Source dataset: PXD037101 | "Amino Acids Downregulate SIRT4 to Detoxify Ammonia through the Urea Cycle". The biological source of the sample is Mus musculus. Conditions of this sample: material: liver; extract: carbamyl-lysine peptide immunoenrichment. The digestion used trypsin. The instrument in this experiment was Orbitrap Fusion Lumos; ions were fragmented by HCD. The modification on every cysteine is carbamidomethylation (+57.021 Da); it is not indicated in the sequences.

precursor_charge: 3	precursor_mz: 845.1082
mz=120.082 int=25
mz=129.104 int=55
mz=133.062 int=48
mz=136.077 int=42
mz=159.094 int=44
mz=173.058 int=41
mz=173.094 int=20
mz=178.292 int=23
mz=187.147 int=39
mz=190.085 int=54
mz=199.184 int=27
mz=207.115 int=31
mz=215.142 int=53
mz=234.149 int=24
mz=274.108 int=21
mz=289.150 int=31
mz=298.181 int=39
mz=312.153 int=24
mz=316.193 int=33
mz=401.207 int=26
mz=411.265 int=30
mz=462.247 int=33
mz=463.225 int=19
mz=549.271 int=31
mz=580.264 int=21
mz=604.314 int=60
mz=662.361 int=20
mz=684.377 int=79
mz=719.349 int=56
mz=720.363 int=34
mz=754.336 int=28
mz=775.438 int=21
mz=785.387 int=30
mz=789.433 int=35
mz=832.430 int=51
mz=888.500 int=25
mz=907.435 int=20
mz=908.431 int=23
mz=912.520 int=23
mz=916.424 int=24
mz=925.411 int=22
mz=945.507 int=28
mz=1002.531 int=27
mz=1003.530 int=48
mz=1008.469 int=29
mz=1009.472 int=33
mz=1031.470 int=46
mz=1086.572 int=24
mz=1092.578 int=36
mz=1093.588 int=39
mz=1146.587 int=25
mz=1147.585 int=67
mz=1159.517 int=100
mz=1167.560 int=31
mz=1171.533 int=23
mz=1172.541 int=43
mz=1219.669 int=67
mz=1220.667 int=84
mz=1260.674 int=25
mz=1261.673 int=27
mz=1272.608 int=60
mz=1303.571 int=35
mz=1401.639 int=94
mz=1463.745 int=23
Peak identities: y2 at 234.149; y4 at 462.247; y5 at 549.271; y6 at 662.361; y7 at 775.438; y8 at 912.520; y10 at 1086.572; b7 at 789.433; b8 at 888.500; b13 at 1261.673; y1-H2O at 129.104; imm(F) at 120.082
Peptide call: DRVTIFGVSAGGTSVSSHILSPMSK
Estimated confidence: probable, 90%
Lower-ranked matches: none in contention
Modified residues: none; Monoisotopic mass: 2532.3006 Da; Matched intensity: 14%; Backbone bonds with an ion: 10 of 24; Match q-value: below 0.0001; Organism: Mus musculus; Order taken from the database: D1-G7, S9-T13, S14-V15, P22-M23, S24-K25